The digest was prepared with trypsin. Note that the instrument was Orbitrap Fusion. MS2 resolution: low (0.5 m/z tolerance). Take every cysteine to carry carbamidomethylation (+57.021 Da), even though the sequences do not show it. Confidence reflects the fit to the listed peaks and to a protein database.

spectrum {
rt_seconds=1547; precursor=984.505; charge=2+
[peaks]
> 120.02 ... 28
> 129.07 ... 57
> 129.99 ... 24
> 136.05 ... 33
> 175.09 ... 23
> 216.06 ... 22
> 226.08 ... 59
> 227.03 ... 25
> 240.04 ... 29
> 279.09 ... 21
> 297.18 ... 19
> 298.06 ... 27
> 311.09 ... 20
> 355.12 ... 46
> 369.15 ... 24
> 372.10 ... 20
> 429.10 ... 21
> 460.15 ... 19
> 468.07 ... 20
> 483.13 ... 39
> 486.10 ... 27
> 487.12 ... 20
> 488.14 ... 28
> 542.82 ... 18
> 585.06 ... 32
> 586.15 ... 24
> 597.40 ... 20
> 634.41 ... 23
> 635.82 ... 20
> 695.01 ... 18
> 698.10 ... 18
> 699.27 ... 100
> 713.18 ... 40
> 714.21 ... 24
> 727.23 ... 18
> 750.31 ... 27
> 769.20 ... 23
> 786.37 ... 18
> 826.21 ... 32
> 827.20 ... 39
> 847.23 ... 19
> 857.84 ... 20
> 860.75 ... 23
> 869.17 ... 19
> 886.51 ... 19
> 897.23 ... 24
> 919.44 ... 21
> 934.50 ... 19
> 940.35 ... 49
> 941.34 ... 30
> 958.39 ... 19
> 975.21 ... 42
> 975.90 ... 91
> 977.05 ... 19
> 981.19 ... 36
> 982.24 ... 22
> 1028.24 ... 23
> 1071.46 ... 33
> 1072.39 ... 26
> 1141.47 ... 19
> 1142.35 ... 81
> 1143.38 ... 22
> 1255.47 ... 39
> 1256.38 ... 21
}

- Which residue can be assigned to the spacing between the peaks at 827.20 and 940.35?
  The peaks are 113.15 apart, matching leucine or isoleucine (L/I) with residue mass 113.08.

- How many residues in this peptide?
  It contains 18 residues.

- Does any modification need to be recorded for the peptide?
  None.

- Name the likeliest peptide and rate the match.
  KPAADMVIAMLQPNPESR, 0.99

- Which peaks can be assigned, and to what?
  m/z 175.09: y1
m/z 226.08: b2
m/z 279.09: b3-18
m/z 297.18: b3
m/z 483.13: b5
m/z 488.14: y4
m/z 699.27: y6
m/z 713.18: b7
m/z 714.21: b7 13C
m/z 826.21: b8
m/z 827.20: y7
m/z 897.23: b9
m/z 940.35: y8
m/z 941.34: y8 13C
m/z 975.21: parent-18^2
m/z 1028.24: b10
m/z 1071.46: y9
m/z 1072.39: y9 13C
m/z 1141.47: b11
m/z 1142.35: y10
m/z 1143.38: y10 13C
m/z 1255.47: y11
m/z 1256.38: y11 13C

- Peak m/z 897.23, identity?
  The peak at m/z 897.23 is the ion b9, which here means the first 9 residues (KPAADMVIA), charge 1+.